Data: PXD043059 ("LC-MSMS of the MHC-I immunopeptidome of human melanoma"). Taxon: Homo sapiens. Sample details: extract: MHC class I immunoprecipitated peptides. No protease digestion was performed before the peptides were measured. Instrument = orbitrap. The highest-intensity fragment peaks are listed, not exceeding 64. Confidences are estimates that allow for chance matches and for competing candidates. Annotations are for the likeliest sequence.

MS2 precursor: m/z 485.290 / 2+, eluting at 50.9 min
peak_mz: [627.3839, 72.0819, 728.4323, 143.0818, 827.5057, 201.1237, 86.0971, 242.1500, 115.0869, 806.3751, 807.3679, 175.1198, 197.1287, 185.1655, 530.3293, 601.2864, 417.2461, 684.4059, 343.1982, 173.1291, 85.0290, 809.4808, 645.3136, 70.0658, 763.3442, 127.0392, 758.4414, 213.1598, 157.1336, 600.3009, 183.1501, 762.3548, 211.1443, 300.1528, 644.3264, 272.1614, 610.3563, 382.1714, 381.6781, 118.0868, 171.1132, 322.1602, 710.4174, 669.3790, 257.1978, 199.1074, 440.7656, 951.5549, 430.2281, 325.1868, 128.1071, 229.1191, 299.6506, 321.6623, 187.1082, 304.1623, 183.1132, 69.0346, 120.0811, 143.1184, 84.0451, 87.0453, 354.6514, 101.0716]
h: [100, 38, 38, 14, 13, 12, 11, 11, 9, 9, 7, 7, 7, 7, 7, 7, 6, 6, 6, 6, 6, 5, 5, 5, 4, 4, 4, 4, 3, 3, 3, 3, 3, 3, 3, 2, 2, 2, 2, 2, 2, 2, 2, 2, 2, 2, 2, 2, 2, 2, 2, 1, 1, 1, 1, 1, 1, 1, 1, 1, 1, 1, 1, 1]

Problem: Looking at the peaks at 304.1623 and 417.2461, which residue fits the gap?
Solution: The gap is 113.0838, which matches leucine or isoleucine (L/I), residue mass 113.0841.

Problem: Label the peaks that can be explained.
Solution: 175.1198: y1+, 304.1623: y2+, 417.2461: y3+, 530.3293: y4+, 627.3839: y5+, 728.4323: y6+, 827.5057: y7+, 143.0818: b2+, 242.1500: b3+, 343.1982: b4+, 610.3563: y5-NH3+, 710.4174: y6-H2O+, 440.7656: y8-H2O++, 325.1868: b4-H2O+, 115.0869: a2+, 143.1184: internal-AV-CO, 171.1132: internal-AV, 173.1291: internal-VT-CO, 183.1132: internal-VT-H2O, 183.1501: internal-PI-CO, 199.1074: internal-TP, 201.1237: internal-VT, 211.1443: internal-PI, 272.1614: internal-AVT, 70.0658: imm P, 72.0819: imm V, 84.0451: imm E-H2O, 86.0971: imm L/I

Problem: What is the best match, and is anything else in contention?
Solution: AAVTPIIER, probability 0.99

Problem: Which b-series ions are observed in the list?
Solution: b2, b3 and b4.